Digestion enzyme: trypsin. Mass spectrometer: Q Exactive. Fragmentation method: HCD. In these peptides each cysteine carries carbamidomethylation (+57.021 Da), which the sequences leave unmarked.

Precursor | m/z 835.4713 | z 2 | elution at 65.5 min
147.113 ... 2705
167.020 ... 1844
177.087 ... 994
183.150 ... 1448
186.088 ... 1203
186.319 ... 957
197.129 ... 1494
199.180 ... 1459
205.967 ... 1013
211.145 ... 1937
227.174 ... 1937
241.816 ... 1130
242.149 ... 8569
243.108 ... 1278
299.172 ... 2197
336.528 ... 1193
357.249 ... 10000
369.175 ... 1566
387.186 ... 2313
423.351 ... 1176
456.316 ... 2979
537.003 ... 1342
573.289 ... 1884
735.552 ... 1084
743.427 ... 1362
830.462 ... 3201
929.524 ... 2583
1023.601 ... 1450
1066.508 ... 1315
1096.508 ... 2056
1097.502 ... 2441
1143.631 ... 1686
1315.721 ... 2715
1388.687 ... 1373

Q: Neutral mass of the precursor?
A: The expression (m/z − 1.00728) × 2 evaluates to 1668.928 Da.

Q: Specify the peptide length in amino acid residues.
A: 17 residues long.

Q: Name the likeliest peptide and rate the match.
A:
* GAIIGDTIVSGTEVPIK, probability 99%

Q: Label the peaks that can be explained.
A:
147.113: y1
183.150: internal PI-28
197.129: internal VP
199.180: internal II-28
211.145: internal PI
227.174: internal II
242.149: b3
357.249: y3
387.186: internal IGDT
456.316: y4
743.427: y7
830.462: y8
929.524: y9
1315.721: y13

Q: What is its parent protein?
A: Large ribosomal subunit protein uL2cz/uL2cy (rpl2-A, P56791), residues 107 to 123; the same sequence is also encoded elsewhere (other genes: 1).